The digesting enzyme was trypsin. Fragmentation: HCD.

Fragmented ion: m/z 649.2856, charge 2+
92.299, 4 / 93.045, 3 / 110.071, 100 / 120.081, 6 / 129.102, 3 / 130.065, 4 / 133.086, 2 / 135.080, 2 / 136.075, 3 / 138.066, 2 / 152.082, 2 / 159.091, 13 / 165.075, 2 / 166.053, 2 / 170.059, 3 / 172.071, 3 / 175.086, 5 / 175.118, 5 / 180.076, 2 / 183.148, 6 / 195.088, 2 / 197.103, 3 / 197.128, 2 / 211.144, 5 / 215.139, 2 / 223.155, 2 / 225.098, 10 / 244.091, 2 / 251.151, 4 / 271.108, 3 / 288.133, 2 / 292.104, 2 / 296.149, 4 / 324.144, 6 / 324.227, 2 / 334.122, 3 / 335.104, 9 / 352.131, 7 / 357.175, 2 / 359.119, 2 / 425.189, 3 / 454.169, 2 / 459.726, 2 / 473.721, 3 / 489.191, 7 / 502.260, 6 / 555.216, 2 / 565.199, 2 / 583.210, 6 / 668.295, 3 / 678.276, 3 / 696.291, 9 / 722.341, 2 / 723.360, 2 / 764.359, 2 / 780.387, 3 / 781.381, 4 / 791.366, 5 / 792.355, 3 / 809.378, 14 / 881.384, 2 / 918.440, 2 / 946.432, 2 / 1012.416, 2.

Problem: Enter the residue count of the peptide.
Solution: The peptide has 10 residues.

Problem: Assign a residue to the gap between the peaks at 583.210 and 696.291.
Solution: It works out to 113.081, which fits leucine or isoleucine (L/I) (residue mass 113.084).

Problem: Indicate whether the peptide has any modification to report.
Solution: Yes - oxidation on M10.

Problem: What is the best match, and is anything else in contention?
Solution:
  HSDNELLHWM(ox) [0.90]
  HSDNELLHW(ox)M [0.10]

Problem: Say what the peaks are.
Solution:
H immonium	110.071
W immonium	159.091
y1	166.053
a2	197.103
LH-CO internal	223.155
b2	225.098
NE internal	244.091
LH internal	251.151
y2-CH4SO	288.133
HW-CO internal	296.149
HW internal	324.144
y2-H2O	334.122
y2	352.131
NEL internal	357.175
DNE internal	359.119
y3-CH4SO	425.189
b4	454.169
b8 2+	473.721
y3	489.191
a5	555.216
b5-H2O	565.199
b5	583.210
a6	668.295
b6-H2O	678.276
b6	696.291
a7	781.381
b7-H2O	791.366
b7-NH3	792.355
b7	809.378
a8	918.440
b8	946.432

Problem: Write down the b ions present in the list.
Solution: b2, b4, b5, b6, b7 and b8.

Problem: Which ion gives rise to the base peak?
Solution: Ion: H immonium. m/z: 110.071. Corresponds to the immonium ion of histidine.

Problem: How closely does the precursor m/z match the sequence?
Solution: m/z calculated: 649.2851. Resulting error: +0.7 ppm.